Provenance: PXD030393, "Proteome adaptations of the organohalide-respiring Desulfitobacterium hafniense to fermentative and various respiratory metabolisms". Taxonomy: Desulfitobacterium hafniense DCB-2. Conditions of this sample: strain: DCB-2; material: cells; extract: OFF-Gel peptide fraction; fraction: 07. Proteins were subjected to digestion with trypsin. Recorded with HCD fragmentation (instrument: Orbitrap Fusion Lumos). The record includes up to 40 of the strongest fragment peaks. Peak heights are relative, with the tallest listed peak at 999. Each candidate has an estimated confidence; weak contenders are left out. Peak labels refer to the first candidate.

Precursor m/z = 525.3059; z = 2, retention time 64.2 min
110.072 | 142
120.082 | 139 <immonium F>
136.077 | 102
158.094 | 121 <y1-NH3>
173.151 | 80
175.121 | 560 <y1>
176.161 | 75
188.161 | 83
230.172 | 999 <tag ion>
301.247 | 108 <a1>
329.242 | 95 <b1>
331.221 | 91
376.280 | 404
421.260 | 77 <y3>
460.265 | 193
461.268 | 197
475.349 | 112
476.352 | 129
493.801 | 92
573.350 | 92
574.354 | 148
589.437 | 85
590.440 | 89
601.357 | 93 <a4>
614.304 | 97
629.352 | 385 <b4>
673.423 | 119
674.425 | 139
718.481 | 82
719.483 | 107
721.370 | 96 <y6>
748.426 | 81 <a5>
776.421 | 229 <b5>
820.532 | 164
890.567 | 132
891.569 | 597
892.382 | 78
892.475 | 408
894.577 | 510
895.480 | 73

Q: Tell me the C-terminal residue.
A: R, arginine.

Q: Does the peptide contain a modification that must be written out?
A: Yes, modified as follows: a TMT 6/10/11-plex tag on the N-terminus.

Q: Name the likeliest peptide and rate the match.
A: [TMT6plex]-VNGEFVR
Estimated probability: 0.95

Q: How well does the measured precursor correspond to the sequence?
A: The m/z calculates to 525.3007, so the error is +9.9 ppm.

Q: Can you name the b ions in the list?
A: b1, b4 and b5.

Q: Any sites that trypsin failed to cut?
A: It has none.

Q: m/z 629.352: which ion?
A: m/z 629.352 corresponds to b4, i.e. the first 4 residues (VNGE), charge 1+.